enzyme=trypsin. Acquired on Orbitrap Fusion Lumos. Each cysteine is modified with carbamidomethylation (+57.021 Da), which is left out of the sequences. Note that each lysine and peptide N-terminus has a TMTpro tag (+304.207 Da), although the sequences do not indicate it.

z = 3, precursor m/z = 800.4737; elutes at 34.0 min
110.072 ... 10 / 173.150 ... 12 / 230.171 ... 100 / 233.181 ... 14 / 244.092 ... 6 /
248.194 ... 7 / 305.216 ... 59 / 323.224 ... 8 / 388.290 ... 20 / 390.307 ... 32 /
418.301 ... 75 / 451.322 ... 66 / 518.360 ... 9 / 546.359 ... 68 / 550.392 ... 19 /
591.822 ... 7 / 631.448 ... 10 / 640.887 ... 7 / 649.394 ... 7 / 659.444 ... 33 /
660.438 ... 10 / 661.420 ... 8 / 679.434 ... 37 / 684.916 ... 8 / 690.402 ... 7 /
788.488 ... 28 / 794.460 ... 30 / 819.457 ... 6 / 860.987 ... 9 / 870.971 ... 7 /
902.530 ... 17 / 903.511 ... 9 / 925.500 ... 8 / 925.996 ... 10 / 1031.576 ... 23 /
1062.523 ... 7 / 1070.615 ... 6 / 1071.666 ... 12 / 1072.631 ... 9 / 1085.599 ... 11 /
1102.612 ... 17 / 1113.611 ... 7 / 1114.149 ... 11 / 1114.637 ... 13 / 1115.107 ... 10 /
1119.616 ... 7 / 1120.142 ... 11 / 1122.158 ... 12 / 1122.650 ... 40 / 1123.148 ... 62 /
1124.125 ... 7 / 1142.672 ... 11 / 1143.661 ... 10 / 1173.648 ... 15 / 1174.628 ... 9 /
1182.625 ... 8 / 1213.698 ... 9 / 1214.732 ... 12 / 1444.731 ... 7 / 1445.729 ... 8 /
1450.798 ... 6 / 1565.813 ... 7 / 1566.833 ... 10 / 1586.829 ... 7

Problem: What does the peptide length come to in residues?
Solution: 13 residues.

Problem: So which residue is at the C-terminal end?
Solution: K = lysine.

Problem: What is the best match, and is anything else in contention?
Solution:
* LQIENEAAKDEVK (confidence 0.99)

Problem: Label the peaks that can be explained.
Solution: 451.322 is y1, 550.392 is y2, 679.434 is y3, 794.460 is y4, 684.916 is y7^2+, 418.301 is b1, 546.359 is b2, 659.444 is b3, 788.488 is b4, 902.530 is b5, 1031.576 is b6, 1102.612 is b7, 1173.648 is b8, 860.987 is b10^2+, 661.420 is y3-H2O, 640.887 is y6-NH3^2+, 390.307 is a1, 518.360 is a2, 631.448 is a3, 244.092 is int. EN, 305.216 is tag ion

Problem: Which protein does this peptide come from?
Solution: Kinesin heavy chain isoform 5C (Kif5c, P28738), residues 472 to 484 (other genes whose proteins hold it: 2).